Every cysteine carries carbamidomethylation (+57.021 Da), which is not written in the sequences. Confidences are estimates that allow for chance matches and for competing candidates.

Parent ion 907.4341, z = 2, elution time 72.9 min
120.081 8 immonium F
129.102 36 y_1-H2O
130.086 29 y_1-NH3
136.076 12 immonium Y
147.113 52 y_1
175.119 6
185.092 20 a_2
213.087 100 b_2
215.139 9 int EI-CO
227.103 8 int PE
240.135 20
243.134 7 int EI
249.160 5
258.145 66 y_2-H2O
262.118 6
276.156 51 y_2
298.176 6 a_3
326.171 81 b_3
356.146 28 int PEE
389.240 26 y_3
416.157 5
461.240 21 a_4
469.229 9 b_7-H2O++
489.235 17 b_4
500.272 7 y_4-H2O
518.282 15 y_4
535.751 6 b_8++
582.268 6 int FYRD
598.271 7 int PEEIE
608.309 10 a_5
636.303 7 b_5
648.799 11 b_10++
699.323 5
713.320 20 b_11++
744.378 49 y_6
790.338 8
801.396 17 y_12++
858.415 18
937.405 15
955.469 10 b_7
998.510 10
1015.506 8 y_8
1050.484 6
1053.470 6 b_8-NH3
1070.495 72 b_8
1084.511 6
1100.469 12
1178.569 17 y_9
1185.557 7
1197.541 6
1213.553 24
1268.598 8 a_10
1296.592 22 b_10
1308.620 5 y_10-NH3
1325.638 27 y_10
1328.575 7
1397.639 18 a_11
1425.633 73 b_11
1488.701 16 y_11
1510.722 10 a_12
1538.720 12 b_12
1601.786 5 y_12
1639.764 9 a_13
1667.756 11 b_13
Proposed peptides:
1) PDLYFYRDPEEIEK: 0.99
Modified residues: none
Molecular formula: C84H120N18O27
Theoretical neutral mass: 1812.8570 Da
Error: -1.9 ppm
Explained intensity: 87%
Backbone bonds with an ion: 11 of 13
Measured neutral mass: 1812.854 Da

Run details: Origin (species): Homo sapiens. Sample details: clinical group: histologically normal; time: fetal; material: placenta; extract: basic reversed-phase peptide fractionation; method: basic reversed-phase fractionation, LTQ Orbitrap Elite; fraction: 12. The fragmentation method was HCD.